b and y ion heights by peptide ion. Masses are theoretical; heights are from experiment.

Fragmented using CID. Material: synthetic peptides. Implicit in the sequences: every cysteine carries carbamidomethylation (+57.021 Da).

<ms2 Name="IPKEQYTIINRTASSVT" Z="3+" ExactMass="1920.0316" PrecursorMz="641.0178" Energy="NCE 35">
<mzs>211.144 219.134 306.166 339.239 393.198 418.217 430.729 464.235 468.282 474.759 487.271 531.301 543.813 565.283 581.825 596.340 600.835 663.357 678.885 721.384 727.386 729.409 759.404 764.928 808.444 835.427 851.960 855.955 860.451 901.494 904.481 948.511 973.535 1061.595 1086.619 1162.643</mzs>
<intensities>0.8 1.6 1.1 0.9 3.1 0.7 3.9 1.0 2.6 2.0 5.8 4.5 4.8 11.2 14.7 15.1 3.8 1.1 2.5 1.9 1.9 5.5 0.7 10.5 16.9 7.2 36.7 0.9 1.5 100.0 2.1 2.2 2.0 1.6 0.1 1.0</intensities>
<annotation>"b2" "y2" "y3" "b3" "y4" "y8 2+" "b7 2+" "y5" "b4" "y9 2+" "b8 2+" "y10 2+" "b9 2+" "y6" "y11 2+" "b5" "b10 2+" "y12 2+" "b11 2+" "y7" "y13 2+" "b12 2+" "b6" "b13 2+" "b14 2+" "y8" "b15 2+" "y15 2+" "b7" "b16 2+" "y16 2+" "y9" "b8" "y10" "b9" "y11"</annotation>
</ms2>

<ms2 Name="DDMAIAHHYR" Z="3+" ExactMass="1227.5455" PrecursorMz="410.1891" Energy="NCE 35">
<mzs>175.119 231.061 238.124 306.654 338.182 342.172 362.102 377.663 398.714 433.139 434.233 446.193 475.241 499.753 527.724 546.223 557.267 612.300 617.260 683.337 754.319 796.421 867.458 891.378 998.499</mzs>
<intensities>2.7 17.6 1.0 5.0 2.4 24.8 6.1 2.5 75.3 4.7 100.0 0.9 4.2 98.1 1.8 2.1 7.3 1.3 0.6 1.4 0.1 0.1 0.1 0.1 0.1</intensities>
<annotation>"y1" "b2" "y3 2+" "y4 2+" "y2" "y5 2+" "b3" "b7 2+" "y6 2+" "b4" "y7 2+" "b8 2+" "y3" "y8 2+" "b9 2+" "b5" "y9 2+" "y4" "b6" "y5" "b7" "y6" "y7" "b8" "y8"</annotation>
</ms2>

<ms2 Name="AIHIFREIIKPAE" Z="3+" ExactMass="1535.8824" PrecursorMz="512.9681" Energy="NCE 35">
<mzs>148.060 161.597 185.128 219.098 222.626 279.168 291.674 316.150 322.187 335.710 400.232 434.245 435.271 444.245 478.282 490.787 547.329 551.816 557.329 582.340 608.358 611.377 659.903 670.413 676.888 695.422 733.430 738.441 799.456 867.484 955.557 980.568 1093.652 1102.625 1215.710 1221.747</mzs>
<intensities>0.5 0.1 3.5 1.8 0.1 1.6 0.1 17.8 27.3 0.3 0.4 8.3 9.5 6.1 8.2 4.8 0.1 76.2 11.7 5.4 91.3 2.5 4.3 4.5 100.0 8.0 1.8 0.7 4.3 2.1 1.3 1.8 3.0 1.2 0.1 0.1</intensities>
<annotation>"y1" "b3 2+" "b2" "y2" "y4 2+" "y5 2+" "b5 2+" "y3" "b3" "y6 2+" "y7 2+" "b7 2+" "b4" "y4" "y8 2+" "b8 2+" "b9 2+" "y9 2+" "y5" "b5" "y10 2+" "b10 2+" "b11 2+" "y6" "y11 2+" "b12 2+" "y12 2+" "b6" "y7" "b7" "y8" "b8" "b9" "y9" "y10" "b10"</annotation>
</ms2>

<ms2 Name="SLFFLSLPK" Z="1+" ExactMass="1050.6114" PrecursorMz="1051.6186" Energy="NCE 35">
<mzs>348.192 357.250 444.282 495.260 557.366 608.344 695.376 704.434 808.460 851.503 905.513 964.587</mzs>
<intensities>60.0 30.8 89.4 96.4 39.4 94.9 100.0 66.4 69.9 48.0 4.7 0.9</intensities>
<annotation>"b3" "y3" "y4" "b4" "y5" "b5" "b6" "y6" "b7" "y7" "b8" "y8"</annotation>
</ms2>